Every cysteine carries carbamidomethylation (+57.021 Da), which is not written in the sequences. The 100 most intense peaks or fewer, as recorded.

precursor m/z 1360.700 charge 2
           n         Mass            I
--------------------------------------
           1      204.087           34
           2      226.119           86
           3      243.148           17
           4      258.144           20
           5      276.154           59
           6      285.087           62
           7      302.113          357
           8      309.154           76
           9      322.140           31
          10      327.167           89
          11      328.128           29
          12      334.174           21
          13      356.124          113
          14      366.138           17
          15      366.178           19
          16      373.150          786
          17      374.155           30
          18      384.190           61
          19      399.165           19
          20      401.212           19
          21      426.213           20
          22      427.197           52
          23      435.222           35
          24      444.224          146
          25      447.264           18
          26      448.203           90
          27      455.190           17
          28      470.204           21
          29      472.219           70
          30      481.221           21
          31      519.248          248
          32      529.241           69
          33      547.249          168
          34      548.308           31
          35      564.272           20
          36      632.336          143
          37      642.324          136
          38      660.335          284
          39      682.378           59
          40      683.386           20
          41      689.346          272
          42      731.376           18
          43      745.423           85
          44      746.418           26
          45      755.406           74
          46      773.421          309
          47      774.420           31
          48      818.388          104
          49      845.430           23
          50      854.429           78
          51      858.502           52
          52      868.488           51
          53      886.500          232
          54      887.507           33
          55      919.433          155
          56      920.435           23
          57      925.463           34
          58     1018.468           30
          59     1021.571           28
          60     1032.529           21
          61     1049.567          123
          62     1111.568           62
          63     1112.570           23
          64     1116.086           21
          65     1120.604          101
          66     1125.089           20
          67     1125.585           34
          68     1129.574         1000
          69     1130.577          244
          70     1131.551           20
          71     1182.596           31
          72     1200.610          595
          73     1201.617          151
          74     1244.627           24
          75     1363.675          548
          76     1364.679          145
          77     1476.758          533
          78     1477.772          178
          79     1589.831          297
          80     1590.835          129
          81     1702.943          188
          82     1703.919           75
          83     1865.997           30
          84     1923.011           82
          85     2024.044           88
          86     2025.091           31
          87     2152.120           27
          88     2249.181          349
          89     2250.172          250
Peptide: WDAVPGATGYLILYAPLTEGLAGDEK
ID confidence: secure
Mods: none; Matched intensity: 75%; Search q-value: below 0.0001; Protein: Collagen alpha-1(XIV) chain (Col14a1, Q80X19); Position in protein: 464-489; Protein's organism: Mus musculus; Order not fixed by the main ion series: W1-D2, G6-A7, G20-L21, G23-D24, E25-K26
Fragment assignments:
internal-PGA: 226.119
y2-H2O: 258.144
y2: 276.154
b2: 302.113
internal-TGY: 322.140
internal-PGAT: 327.167
internal-GYL: 334.174
b3: 373.150
b3 M+1: 374.155
internal-PGATG: 384.190
internal-TGYL: 435.222
a4: 444.224
internal-GYLI: 447.264
y4: 448.203
b4: 472.219
y5: 519.248
internal-PGATGY: 547.249
y7: 689.346
y8: 818.388
y9: 919.433
y9 M+1: 920.435
b10: 1018.468
y10: 1032.529
y11-H2O: 1111.568
y11-H2O M+1: 1112.570
y22-H2O^2: 1116.086
y22^2: 1125.089
y22^2 M+1: 1125.585
y11: 1129.574
y11 M+1: 1130.577
b11: 1131.551
y12-H2O: 1182.596
y12: 1200.610
y12 M+1: 1201.617
b12: 1244.627
y13: 1363.675
y13 M+1: 1364.679
y14: 1476.758
y14 M+1: 1477.772
y15: 1589.831
y15 M+1: 1590.835
y16: 1702.943
y17: 1865.997
y18: 1923.011
y19: 2024.044
y21: 2152.120
y22: 2249.181
y22 M+1: 2250.172

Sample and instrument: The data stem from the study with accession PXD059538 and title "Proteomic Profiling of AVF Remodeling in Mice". The sample was sourced from Mus musculus. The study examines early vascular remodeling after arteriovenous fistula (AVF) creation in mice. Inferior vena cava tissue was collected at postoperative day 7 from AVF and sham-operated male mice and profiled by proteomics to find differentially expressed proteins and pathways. Conditions of this sample: material: inferior vena cava tissue; time: postoperative day 7. The digesting enzyme was trypsin. Instrument used: Q Exactive HF.